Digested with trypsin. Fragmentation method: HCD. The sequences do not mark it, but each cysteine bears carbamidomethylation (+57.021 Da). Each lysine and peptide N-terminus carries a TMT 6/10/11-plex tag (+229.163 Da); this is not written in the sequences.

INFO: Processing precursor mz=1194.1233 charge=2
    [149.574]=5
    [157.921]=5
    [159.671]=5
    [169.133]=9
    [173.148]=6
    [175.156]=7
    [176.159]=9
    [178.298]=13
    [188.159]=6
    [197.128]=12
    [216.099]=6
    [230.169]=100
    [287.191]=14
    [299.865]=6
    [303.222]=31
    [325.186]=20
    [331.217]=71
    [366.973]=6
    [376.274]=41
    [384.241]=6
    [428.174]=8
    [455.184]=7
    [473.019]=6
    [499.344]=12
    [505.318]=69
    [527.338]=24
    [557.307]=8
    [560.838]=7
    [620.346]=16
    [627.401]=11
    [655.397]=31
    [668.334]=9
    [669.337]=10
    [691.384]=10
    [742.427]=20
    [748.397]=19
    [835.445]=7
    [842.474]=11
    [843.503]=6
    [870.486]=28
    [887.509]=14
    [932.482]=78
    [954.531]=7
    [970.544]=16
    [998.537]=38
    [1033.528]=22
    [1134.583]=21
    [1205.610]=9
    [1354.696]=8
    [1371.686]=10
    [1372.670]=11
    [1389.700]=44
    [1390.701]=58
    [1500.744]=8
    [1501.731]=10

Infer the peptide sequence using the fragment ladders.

Precursor (2+) at m/z 1194.1233: neutral mass 2386.232 Da.

y ladder, read from the C-terminal end, beginning with water plus a proton (19.018):
y1 376.274: +357.256 = K(+229.16)
y2 505.318: +129.044 = E
y3 620.346: +115.028 = D
y4 691.384: +71.038 = A
y5 748.397: +57.013 = G
y6 835.445: +87.048 = S
y7 932.482: +97.037 = P
y8 1033.528: +101.046 = T
y9 1134.583: +101.055 = T
y10 1205.610: +71.027 = A
y12 1389.700: +184.090 = a gap, perhaps P + S
Remainder from the last y ion to MH+: 997.54 = a gap of unknown composition

b ions, from the N-terminus, starting at a proton (1.007):
b1 331.217: +330.210 = T with the terminal +229.16
b3 527.338: +196.121 = a gap, perhaps P + V
b4 655.397: +128.059 = Q
b5 742.427: +87.030 = S
b6 870.486: +128.059 = Q
b7 998.537: +128.051 = Q
b(n) 1354.696: +356.159 = a gap of unknown composition

Reading, N- to C-terminus: T<gap 196.121>QSQQ<gap 184.090>ATTPSGADEK (unresolved stretches are given as masses).

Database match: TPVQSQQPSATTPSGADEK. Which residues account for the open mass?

196.121 Da is PV, whose residues add up to 196.121.
184.090 Da is PS, whose residues add up to 184.085.
Calculated mass 2386.238 Da; observed 2386.232 Da.

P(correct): 99%
Annotation:
169.133	internal-PV-CO
197.128	internal-PV
216.099	internal-QS
230.169	tag ion
303.222	a1
325.186	internal-PVQ
331.217	b1
376.274	y1
428.174	internal-PSGAD
499.344	a3
505.318	y2
527.338	b3
620.346	y3
627.401	a4
655.397	b4
668.334	internal-PVQSQQ
691.384	y4
742.427	b5
748.397	y5
835.445	y6
870.486	b6
932.482	y7
970.544	a7
998.537	b7
1033.528	y8
1134.583	y9
1205.610	y10
1354.696	b11
1371.686	y12-H2O
1372.670	y12-NH3
1389.700	y12
1390.701	y12 M+1
1500.744	y13-NH3